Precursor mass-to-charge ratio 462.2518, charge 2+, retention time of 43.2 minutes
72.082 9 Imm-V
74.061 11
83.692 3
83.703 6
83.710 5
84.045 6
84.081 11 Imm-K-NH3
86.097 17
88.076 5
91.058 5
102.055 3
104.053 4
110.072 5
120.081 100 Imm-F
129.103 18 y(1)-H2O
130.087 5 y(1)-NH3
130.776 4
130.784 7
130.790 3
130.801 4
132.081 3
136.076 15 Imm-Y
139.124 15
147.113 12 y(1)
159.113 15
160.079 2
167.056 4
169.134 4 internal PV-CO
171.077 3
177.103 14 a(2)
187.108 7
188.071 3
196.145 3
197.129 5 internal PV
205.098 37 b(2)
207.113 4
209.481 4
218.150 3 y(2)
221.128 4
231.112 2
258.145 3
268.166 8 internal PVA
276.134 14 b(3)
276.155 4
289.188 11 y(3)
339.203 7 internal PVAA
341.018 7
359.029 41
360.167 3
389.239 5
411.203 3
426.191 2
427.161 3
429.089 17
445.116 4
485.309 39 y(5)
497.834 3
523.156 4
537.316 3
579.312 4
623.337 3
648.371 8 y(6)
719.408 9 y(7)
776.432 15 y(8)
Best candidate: FGAYPVAAK
P(correct): 0.99
Mods: none
Formula: C45H66N10O11
Monoisotopic mass: 922.4913 Da
Share of listed intensity explained: 56%
Bonds covered: 7 of 8
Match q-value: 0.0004
From protein: Membrane-bound acylglycerophosphatidylinositol O-acyltransferase MBOAT7 (MBOAT7, Q96N66)
Measured neutral mass: 922.489 Da
Order not shown by the fragments: P5-V6

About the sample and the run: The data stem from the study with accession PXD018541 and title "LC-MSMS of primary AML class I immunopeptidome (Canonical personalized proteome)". The sample originates from Homo sapiens. The study sought tumor-specific antigens for an anti-leukemia vaccine by deep profiling of MHC class I-presented peptides from primary acute myeloid leukemia samples of 19 patients. Immunopeptidomes were searched against personalized canonical proteomes derived from each patient's RNA sequencing. One patient sample was expanded as a xenograft tumor in immunodeficient mice. The peptides were measured without protease digestion. Spectrometer: Q Exactive HF.